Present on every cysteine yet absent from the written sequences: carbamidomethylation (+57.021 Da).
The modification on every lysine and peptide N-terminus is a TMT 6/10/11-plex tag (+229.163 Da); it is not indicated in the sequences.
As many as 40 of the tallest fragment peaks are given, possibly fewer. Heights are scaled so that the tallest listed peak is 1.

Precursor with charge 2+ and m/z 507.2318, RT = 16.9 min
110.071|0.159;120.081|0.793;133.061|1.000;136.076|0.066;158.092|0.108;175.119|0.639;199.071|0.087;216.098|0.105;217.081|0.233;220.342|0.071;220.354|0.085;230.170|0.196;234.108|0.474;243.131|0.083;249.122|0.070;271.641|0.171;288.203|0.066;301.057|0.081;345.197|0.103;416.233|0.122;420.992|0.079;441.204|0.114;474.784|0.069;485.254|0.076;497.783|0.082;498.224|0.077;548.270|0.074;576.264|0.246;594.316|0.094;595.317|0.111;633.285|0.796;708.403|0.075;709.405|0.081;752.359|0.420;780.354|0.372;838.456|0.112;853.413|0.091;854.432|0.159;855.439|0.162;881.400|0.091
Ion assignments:
Imm-F: 120.081
y1: 133.061
y2-H2O: 216.098
y2-NH3: 217.081
cleaved tag: 230.170
y2: 234.108
int. FT: 249.122
b1: 345.197
b2: 416.233
precursor-H2O++: 498.224
a3: 548.270
b3: 576.264
b4: 633.285
a5: 752.359
b5: 780.354
b6: 881.400
Best match: DACGFTN
Confidence: 99%
Next best: none close
Modifications: only the fixed ones
Molecular formula: C39[13C]4H65N10[15N]O15S
Calculated monoisotopic mass: 1012.4487 Da
Precursor mass error: +0.4 ppm
Matched intensity: 64%
Bond coverage: 6 of 6
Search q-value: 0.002
Protein match: Iron-containing alcohol dehydrogenase (DQK91_21595, A0A6P1Z9T4)
Termini: one end was not made by the enzyme

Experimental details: Taxon: Oceanidesulfovibrio marinus. Protein digestion was performed with trypsin. Precursors were fragmented using HCD; instrument: Q Exactive Plus.